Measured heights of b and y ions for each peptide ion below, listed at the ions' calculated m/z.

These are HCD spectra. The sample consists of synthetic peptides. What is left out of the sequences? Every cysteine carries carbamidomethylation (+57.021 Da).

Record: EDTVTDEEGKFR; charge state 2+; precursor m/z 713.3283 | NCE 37
175.12, 180 "y1"; 245.08, 340 "b2"; 322.19, 80 "y2"
346.12, 220 "b3"; 440.71, 20 "y7 2+"; 445.19, 10 "b4"
450.28, 30 "y3"; 491.24, 50 "y8 2+"; 507.30, 300 "y4"
540.77, 10 "y9 2+"; 636.35, 240 "y5"; 765.39, 460 "y6"
880.42, 410 "y7"; 981.46, 999 "y8"; 1080.53, 190 "y9"
1181.58, 80 "y10"; 1296.61, 20 "y11"

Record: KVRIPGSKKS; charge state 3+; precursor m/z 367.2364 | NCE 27
106.05, 195 "y1"; 234.14, 184 "y2"; 302.18, 126 "y6 2+"
326.22, 23 "b6 2+"; 433.78, 758 "b8 2+"; 436.77, 195 "y8 2+"
449.27, 46 "y4"; 486.30, 999 "y9 2+"; 497.36, 34 "b4"
497.83, 103 "b9 2+"; 506.29, 92 "y5"; 603.35, 149 "y6"
651.43, 23 "b6"; 738.46, 459 "b7"; 866.56, 57 "b8"

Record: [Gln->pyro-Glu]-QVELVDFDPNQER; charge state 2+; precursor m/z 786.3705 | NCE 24
175.12, 30 "y1"; 211.11, 30 "b2"; 304.16, 50 "y2"
340.15, 270 "b3"; 432.22, 10 "y3"; 453.23, 889 "b4"
546.26, 20 "y4"; 552.30, 470 "b5"; 560.26, 30 "y9 2+"
616.80, 40 "y10 2+"; 643.32, 559 "y5"; 667.33, 130 "b6"
681.32, 30 "y11 2+"; 758.34, 340 "y6"; 814.40, 10 "b7"
905.41, 240 "y7"; 1020.44, 999 "y8"; 1119.51, 240 "y9"
1232.59, 10 "y10"

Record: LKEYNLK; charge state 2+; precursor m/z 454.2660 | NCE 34
147.11, 240 "y1"; 242.19, 110 "b2"; 260.20, 150 "y2"
371.23, 70 "b3"; 374.24, 170 "y3"; 397.72, 360 "y6 2+"
534.29, 10 "b4"; 537.30, 270 "y4"; 648.34, 270 "b5"
666.35, 999 "y5"; 761.42, 20 "b6"; 794.44, 360 "y6"

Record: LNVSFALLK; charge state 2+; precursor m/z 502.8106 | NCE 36
147.11, 230 "y1"; 228.13, 999 "b2"; 260.20, 410 "y2"
327.20, 40 "b3"; 373.28, 250 "y3"; 444.32, 230 "y4"
591.39, 290 "y5"; 632.34, 50 "b6"; 678.42, 559 "y6"
745.42, 10 "b7"; 777.49, 320 "y7"; 891.53, 180 "y8"

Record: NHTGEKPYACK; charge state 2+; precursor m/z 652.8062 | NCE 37
147.11, 430 "y1"; 252.11, 999 "b2"; 307.14, 440 "y2"
353.16, 110 "b3"; 378.18, 240 "y3"; 539.22, 50 "b5"
541.24, 70 "y4"; 595.78, 40 "y10 2+"; 638.30, 689 "y5"
766.39, 100 "y6"; 952.46, 190 "y8"; 1053.50, 210 "y9"